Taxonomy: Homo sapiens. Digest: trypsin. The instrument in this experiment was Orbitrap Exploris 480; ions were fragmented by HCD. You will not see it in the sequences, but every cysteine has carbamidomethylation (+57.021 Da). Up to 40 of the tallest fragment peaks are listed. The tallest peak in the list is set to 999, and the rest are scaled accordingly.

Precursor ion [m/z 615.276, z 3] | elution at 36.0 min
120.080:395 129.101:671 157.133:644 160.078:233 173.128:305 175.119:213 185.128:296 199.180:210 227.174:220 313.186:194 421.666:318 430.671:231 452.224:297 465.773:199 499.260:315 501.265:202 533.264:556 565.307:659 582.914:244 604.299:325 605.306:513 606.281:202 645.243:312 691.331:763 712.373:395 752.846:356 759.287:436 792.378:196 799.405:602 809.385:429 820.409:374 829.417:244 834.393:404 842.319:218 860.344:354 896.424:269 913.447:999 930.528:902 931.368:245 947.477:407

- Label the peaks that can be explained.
  120.080 -> immonium F, 175.119 -> y1, 421.666 -> b7-H2O^2+, 430.671 -> b7^2+, 452.224 -> y3, 565.307 -> y4, 645.243 -> b5, 712.373 -> y5, 759.287 -> b6, 799.405 -> y6, 842.319 -> b7-H2O, 896.424 -> y7-NH3, 913.447 -> y7, 931.368 -> b8

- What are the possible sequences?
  {"DRDEENTANSFLNYR": 0.99}